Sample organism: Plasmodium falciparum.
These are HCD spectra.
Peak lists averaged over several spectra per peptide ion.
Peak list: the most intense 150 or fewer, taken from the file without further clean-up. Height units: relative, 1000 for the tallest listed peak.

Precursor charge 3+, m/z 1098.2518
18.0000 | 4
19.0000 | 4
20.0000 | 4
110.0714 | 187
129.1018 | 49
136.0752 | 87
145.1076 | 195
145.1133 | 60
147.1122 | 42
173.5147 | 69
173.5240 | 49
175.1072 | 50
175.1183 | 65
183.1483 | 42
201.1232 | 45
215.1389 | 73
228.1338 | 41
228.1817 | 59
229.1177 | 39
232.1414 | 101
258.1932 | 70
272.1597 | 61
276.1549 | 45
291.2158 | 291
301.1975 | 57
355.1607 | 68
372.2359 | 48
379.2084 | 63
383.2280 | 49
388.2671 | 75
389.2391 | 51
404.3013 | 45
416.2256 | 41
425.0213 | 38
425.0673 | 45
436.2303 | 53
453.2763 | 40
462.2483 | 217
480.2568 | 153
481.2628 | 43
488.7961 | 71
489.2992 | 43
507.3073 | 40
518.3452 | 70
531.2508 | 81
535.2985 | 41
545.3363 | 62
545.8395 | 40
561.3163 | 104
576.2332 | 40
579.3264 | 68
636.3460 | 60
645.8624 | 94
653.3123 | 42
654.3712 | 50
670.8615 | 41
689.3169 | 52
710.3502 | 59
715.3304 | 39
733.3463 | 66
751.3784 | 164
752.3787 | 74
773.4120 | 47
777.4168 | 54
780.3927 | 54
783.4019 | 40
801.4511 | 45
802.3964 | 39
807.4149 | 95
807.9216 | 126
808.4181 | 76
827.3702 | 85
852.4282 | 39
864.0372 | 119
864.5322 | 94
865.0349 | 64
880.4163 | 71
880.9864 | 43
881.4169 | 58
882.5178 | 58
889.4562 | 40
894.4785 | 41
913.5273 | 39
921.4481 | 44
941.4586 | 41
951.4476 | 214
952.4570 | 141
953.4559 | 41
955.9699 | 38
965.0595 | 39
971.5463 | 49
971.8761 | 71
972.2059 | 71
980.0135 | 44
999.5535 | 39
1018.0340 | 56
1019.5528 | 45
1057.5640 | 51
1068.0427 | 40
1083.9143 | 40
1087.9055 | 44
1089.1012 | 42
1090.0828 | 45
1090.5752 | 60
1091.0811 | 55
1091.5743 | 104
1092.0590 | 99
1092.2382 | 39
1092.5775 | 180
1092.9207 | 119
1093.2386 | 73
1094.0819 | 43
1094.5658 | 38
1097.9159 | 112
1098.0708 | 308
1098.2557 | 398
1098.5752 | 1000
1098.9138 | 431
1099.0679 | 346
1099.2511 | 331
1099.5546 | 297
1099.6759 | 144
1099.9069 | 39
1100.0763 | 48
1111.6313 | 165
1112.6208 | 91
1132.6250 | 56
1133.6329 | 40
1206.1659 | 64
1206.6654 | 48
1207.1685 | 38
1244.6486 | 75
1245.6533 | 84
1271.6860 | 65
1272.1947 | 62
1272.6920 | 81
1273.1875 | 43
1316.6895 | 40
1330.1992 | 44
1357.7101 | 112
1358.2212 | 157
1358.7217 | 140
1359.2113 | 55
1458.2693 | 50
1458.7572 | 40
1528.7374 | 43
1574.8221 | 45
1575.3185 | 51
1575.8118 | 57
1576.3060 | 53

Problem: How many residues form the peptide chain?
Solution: A total of 24 residues.

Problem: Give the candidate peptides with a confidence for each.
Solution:
  (itraq4)-SFTVGDMFSFTSDK(itraq4)AK(itraq4)PTFLFTNK(itraq4) (confidence 0.99)

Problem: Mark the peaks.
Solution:
m/z 291.22: y1 +K(itraq4)
m/z 913.53: y6
m/z 1111.63: y8 +PT
m/z 864.04: y11(2+) +K(itraq4)AK(itraq4)
m/z 965.06: y13(2+) +SD
m/z 1132.63: y16(2+) +SFT
m/z 1206.17: y17(2+) +F
m/z 1271.69: y18(2+) +M
m/z 1357.71: y20(2+) +GD
m/z 232.14: b1 +(itraq4)-S
m/z 379.21: b2 +F
m/z 480.26: b3 +T
m/z 579.33: b4 +V
m/z 636.35: b5 +G
m/z 751.38: b6 +D
m/z 1091.57: b16(2+)
m/z 462.25: b3-H2O
m/z 561.32: b4-H2O
m/z 1092.24: prec-H2O(3+)
m/z 1092.58: prec-NH3(3+)
m/z 1098.26: prec(3+)
m/z 145.11: cleaved tag
m/z 481.26: b3 13C
m/z 752.38: b6 13C
m/z 864.53: y11(2+) 13C
m/z 865.03: y11(2+) 13C2
m/z 1092.06: b16(2+) 13C
m/z 1092.92: prec-NH3(3+) 13C
m/z 1093.24: prec-NH3(3+) 13C2
m/z 1098.58: prec(3+) 13C
m/z 1098.91: prec(3+) 13C2
m/z 1099.25: prec(3+) 13C3
m/z 1112.62: y8 13C
m/z 1206.67: y17(2+) 13C
m/z 1207.17: y17(2+) 13C2
m/z 1272.19: y18(2+) 13C
m/z 1272.69: y18(2+) 13C2
m/z 1273.19: y18(2+) 13C3
m/z 1358.22: y20(2+) 13C
m/z 1358.72: y20(2+) 13C2
m/z 1359.21: y20(2+) 13C3

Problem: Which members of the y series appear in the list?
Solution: y1, y6, y8, y11, y13, y16, y17, y18 and y20.

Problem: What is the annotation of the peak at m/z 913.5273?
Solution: The m/z 913.5273 peak is y6, meaning the last 6 residues (FLFTNK), charge 1+.